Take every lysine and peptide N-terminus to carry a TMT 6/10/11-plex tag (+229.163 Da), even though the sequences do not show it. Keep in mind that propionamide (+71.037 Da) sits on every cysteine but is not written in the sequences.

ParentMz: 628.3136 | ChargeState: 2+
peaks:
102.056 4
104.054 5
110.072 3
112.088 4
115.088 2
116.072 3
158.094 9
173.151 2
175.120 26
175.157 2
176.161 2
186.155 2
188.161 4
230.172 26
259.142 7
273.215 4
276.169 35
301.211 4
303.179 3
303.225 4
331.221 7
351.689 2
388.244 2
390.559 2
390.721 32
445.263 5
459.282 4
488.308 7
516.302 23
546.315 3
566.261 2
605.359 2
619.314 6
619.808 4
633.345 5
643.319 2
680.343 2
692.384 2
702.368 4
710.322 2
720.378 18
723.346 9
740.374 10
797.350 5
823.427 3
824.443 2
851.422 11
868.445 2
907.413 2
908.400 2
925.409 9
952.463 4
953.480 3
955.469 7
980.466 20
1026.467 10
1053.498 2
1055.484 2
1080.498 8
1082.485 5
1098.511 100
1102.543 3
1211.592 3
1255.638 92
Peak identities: [(175.120, "y1 +R"), (276.169, "y2 +T"), (710.322, "y6"), (797.350, "y7 +S"), (925.409, "y8 +Q"), (331.221, "b1 +T"), (459.282, "b2 +Q"), (546.315, "b3 +S"), (633.345, "b4 +S"), (720.378, "b5 +S"), (851.422, "b6 +M"), (980.466, "b7 +E"), (158.094, "y1-NH3"), (259.142, "y2-NH3"), (907.413, "y8-H2O"), (908.400, "y8-NH3"), (702.368, "b5-H2O"), (303.225, "a1"), (692.384, "a5"), (823.427, "a6"), (952.463, "a7"), (619.314, "prec-H2O²⁺"), (619.808, "prec-NH3²⁺"), (102.056, "imm E"), (104.054, "imm M"), (112.088, "imm R-NH3"), (230.172, "whole tag")]
Possible identities:
#1 TQSSSMETR	99%
Modified residues: only the fixed ones | Chemical formula: C46[13C]4H87N14[15N]O20S | Calculated monoisotopic mass: 1254.6077 Da | Mass error: +3.9 ppm | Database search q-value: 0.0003 | Source protein: Engulfment and cell motility protein 2 (Elmo2, Q8BHL5) | Position in protein: 92-100 | Species: Mus musculus | Neutral mass: 1254.613 Da

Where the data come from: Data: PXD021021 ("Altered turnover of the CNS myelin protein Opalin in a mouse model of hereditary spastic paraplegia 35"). Biological source: Mus musculus. Experimental condition: material: brain myelin; mixed conditions: wild type and FA2H knockout at 6, 13 and 17 months. Protein digestion was performed with trypsin. Analysis was carried out on LTQ Orbitrap Velos. Processing: isotope clusters collapsed and converted to charge 1; other peaks left as measured.